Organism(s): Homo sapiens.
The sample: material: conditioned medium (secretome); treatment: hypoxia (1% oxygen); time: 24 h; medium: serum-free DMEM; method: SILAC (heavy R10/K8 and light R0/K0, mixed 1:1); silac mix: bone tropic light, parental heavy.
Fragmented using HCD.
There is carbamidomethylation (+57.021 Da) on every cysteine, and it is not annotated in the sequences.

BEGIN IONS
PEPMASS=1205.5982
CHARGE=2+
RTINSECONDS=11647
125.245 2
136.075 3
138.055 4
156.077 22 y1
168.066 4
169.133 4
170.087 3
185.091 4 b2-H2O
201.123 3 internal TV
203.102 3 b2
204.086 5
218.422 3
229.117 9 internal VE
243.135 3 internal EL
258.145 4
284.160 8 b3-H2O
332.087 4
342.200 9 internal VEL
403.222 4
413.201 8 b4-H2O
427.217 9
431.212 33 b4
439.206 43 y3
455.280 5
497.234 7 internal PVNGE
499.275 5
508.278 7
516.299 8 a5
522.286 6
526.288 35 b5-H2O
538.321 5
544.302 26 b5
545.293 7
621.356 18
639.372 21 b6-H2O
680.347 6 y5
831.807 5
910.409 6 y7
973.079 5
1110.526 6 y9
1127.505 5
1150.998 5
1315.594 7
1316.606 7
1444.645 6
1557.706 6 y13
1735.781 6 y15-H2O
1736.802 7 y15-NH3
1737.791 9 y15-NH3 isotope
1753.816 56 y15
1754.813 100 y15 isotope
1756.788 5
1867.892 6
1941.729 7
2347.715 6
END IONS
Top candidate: TTVELLPVNGEFSLDDLQPWH (99%)
Calculated mass: 2409.1852 Da
Error: -1.4 ppm
Intensity explained: 73%
Bonds covered: 10 of 20
Protein match: Amyloid-beta precursor protein (APP, P05067)
Precursor neutral mass: 2409.182 Da
Order taken from the database: V3-E4, P7-V8, N9-F12, S13-L14, L17-Q18, P19-W20